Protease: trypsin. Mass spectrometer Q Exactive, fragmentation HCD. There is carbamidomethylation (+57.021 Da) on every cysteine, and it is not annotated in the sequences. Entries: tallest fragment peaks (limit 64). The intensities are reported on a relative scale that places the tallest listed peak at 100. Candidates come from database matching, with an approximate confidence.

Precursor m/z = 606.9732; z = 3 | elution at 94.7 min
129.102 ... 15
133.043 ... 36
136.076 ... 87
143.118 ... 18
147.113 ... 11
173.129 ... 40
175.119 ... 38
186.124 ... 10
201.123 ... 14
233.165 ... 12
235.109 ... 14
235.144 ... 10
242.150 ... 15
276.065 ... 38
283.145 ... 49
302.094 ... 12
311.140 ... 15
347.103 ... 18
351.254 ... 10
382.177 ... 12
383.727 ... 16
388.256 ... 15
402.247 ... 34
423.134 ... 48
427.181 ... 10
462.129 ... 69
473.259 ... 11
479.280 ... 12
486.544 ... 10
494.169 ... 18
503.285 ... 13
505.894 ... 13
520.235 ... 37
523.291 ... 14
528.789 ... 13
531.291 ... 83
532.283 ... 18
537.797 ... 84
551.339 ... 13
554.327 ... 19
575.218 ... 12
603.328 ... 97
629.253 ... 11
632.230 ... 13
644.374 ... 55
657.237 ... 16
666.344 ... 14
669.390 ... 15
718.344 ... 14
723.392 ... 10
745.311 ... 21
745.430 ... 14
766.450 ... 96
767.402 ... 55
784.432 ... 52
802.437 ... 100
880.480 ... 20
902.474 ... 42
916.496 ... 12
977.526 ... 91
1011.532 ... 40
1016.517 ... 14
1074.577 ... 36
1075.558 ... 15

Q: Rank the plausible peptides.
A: AVCGEDLPPLTYDQLK, 99%

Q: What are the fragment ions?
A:
mz,ion
977.526,y8
136.076,Imm-Y
537.797,y9++
462.129,int CGED
767.402,y6
133.043,Imm-C(cam)
1074.577,y9
745.311,b7
880.480,y7
347.103,int CGE
143.118,a2
388.256,y3
129.102,y1-H2O
666.344,y5
718.344,int PLTYDQ
503.285,y4
632.230,b6
528.789,y9-H2O++
147.113,y1

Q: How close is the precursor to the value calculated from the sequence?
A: Theoretical m/z 606.9696; mass error +5.9 ppm.

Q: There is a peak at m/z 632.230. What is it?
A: For m/z 632.230, the assignment is b6: the first 6 residues (AVCGED), charge 1+.

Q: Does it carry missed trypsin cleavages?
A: Zero missed sites.